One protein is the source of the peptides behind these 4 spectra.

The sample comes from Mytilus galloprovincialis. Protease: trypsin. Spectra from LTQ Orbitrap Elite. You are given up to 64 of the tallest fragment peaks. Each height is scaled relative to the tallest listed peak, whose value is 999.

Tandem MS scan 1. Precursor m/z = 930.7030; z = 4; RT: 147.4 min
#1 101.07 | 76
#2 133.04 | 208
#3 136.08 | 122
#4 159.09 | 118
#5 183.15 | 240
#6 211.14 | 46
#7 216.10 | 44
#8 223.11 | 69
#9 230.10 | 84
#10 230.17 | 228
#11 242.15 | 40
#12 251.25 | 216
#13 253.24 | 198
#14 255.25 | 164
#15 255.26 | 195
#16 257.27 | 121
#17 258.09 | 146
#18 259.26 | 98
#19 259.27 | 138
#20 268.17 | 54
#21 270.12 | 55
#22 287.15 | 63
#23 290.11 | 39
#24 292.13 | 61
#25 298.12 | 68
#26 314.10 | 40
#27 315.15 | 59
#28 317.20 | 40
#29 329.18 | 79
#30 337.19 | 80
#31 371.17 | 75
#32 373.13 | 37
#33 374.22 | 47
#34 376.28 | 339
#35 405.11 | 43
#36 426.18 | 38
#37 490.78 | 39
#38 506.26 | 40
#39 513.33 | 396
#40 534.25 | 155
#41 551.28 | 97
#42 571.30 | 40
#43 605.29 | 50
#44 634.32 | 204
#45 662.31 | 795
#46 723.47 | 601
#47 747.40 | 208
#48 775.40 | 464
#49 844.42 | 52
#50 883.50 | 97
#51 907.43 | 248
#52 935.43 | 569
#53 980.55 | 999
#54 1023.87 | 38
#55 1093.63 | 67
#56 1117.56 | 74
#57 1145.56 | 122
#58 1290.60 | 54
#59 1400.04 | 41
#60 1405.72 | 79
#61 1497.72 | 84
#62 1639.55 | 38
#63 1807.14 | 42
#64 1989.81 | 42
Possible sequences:
* (+229.16)-SGC(+57.02)QIC(+57.02)PIGSYQSLQWQDEC(+57.02)IPC(+57.02)PLHK(+229.16) (prob. 99%)
Peak labels: y6 at 980.55; b4 at 662.31; y4 at 723.47; b6 at 935.43; b5 at 775.40; y2 at 513.33; y1 at 376.28; a6 at 907.43; PI-28 internal at 183.15; intact tag at 230.17; immonium C(cam) at 133.04; a5 at 747.40; a4 at 634.32; b3 at 534.25; C(+57.02)P internal at 258.09; b8 at 1145.56; immonium Y at 136.08; immonium W at 159.09; y5 at 883.50; C(+57.02)P-28 internal at 230.10; QSL internal at 329.18; immonium Q at 101.07; IC(+57.02)P internal at 371.17; a8 at 1117.56; y7 at 1093.63; QW-28 internal at 287.15; YQ internal at 292.13; QW internal at 315.15; PIG internal at 268.17; PC(+57.02)PLH internal at 605.29; b2 at 374.22; PI internal at 211.14; QS internal at 216.10; DEC(+57.02) internal at 405.11; a3 at 506.26; b1 at 317.20; QI internal at 242.15; y6(2+) at 490.78; QDE internal at 373.13

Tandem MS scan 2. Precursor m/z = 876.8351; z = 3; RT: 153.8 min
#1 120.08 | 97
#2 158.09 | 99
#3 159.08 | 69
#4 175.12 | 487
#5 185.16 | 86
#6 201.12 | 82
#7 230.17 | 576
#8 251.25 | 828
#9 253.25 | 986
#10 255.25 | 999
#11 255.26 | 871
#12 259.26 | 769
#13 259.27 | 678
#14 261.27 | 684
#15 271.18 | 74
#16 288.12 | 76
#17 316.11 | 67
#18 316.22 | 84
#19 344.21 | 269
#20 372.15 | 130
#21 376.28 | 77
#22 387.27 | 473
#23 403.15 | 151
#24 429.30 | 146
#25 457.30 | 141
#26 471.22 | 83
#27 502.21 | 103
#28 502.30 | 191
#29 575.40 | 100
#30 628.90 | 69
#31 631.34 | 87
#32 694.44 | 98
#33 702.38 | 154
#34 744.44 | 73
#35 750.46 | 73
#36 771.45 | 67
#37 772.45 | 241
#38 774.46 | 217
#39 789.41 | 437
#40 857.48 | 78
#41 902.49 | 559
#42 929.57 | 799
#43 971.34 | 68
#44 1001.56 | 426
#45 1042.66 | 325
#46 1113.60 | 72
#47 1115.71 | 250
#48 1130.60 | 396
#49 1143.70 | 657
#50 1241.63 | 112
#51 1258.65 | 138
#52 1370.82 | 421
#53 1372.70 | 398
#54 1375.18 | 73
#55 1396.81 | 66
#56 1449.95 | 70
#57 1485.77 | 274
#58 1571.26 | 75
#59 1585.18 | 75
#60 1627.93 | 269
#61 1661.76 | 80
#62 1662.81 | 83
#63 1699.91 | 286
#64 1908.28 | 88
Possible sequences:
* (+229.16)-NLK(+229.16)DLTINQEVLSAEDVIR (prob. 99%)
Peak labels: b4 at 929.57; b6 at 1143.70; intact tag at 230.17; y8 at 902.49; y1 at 175.12; y3 at 387.27; y7 at 789.41; y9 at 1001.56; b8 at 1370.82; y12 at 1372.70; y10 at 1130.60; b5 at 1042.66; y15 at 1699.91; y13 at 1485.77; b10 at 1627.93; b1 at 344.21; a6 at 1115.71; y4 at 502.30; y6 at 702.38; SAED internal at 403.15; a2 at 429.30; b2 at 457.30; y11 at 1258.65; NQE internal at 372.15; y11-17 at 1241.63; y1-17 at 158.09; y5 at 631.34; a1 at 316.22; NQEV internal at 471.22; LS internal at 201.12; SAE internal at 288.12; y2-17 at 271.18; b7(2+) at 628.90; SA internal at 159.08; AED internal at 316.11

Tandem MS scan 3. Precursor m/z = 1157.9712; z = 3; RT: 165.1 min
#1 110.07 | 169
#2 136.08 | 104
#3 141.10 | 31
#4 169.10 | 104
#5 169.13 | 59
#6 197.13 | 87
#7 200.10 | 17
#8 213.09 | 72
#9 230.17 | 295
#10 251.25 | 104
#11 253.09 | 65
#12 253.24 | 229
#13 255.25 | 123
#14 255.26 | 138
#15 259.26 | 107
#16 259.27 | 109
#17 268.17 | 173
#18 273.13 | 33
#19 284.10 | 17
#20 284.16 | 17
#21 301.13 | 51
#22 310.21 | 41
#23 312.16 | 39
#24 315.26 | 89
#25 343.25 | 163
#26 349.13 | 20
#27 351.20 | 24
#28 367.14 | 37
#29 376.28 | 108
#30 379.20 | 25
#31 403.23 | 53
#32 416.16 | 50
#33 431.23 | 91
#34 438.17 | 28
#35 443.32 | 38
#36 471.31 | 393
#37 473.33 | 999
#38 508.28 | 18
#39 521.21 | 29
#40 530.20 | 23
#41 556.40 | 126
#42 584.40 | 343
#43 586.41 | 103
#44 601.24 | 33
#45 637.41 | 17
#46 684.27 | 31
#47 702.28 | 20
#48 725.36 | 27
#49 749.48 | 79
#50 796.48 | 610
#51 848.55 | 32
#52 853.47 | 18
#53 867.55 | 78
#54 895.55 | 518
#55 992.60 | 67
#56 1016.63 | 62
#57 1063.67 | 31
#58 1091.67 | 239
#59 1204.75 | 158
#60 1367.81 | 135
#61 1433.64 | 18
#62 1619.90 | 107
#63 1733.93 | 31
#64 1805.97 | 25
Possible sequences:
* (+229.16)-LQLPDVPVIYHDNATYSTAQPAVYIPK(+229.16) (prob. 99%)
Peak labels: y2 at 473.33; b5 at 796.48; b6 at 895.55; b2 at 471.31; b3 at 584.40; intact tag at 230.17; b8 at 1091.67; PAV internal at 268.17; immonium H at 110.07; b1 at 343.25; b9 at 1204.75; b10 at 1367.81; a3 at 556.40; y1 at 376.28; b12 at 1619.90; immonium Y at 136.08; PA internal at 169.10; y3 at 586.41; PAVY internal at 431.23; a1 at 315.26; VP internal at 197.13; y4 at 749.48; a6 at 867.55; PD internal at 213.09; b7 at 992.60; HD internal at 253.09; y7 at 1016.63; VP-28 internal at 169.13; YH internal at 301.13; YHD internal at 416.16; PVI internal at 310.21; PDV internal at 312.16; a2 at 443.32; HDN internal at 367.14; YH-28 internal at 273.13; y5 at 848.55; b13 at 1733.93; PA-28 internal at 141.10; a8 at 1063.67; HDNA internal at 438.17; PVIYHD internal at 725.36; YHDN internal at 530.20; PDVPV internal at 508.28; AQ internal at 200.10

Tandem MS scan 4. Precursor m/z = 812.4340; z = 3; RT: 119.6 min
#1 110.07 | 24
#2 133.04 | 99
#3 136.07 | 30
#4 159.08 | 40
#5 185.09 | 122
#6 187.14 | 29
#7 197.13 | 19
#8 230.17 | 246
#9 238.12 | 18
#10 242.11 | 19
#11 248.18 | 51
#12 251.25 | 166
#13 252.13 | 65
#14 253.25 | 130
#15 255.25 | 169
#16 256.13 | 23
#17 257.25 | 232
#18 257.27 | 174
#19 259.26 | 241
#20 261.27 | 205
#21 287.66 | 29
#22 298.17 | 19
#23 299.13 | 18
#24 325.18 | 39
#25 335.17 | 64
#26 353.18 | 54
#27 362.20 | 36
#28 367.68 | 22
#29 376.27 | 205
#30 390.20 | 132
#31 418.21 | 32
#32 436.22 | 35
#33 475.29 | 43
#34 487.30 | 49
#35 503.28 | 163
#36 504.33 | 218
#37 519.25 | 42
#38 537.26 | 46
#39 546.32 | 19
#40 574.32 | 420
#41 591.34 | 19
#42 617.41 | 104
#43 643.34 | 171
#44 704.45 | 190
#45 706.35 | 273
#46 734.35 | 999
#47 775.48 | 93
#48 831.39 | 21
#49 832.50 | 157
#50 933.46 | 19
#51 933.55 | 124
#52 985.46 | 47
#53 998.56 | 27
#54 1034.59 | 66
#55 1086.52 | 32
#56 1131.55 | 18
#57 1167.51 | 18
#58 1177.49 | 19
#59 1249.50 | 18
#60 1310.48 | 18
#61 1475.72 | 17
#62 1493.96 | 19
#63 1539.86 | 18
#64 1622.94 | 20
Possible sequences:
* (+229.16)-C(+57.02)IAC(+57.02)PPGTTTLTTGASLQK(+229.16) (prob. 99%)
Peak labels: b4 at 734.35; b3 at 574.32; a4 at 706.35; intact tag at 230.17; y2 at 504.33; y1 at 376.27; y4 at 704.45; b2 at 503.28; y6 at 832.50; b1 at 390.20; y7 at 933.55; y3 at 617.41; immonium C(cam) at 133.04; y5 at 775.48; y8 at 1034.59; PPG internal at 252.13; PPGT internal at 353.18; y2-17 at 487.30; b7 at 985.46; a2 at 475.29; GT internal at 159.08; a1 at 362.20; b8 at 1086.52; PGT internal at 256.13; b5 at 831.39; a3 at 546.32; PGT-18 internal at 238.12

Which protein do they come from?
Uncharacterized protein (MGAL_10B058600, A0A8B6F3H4).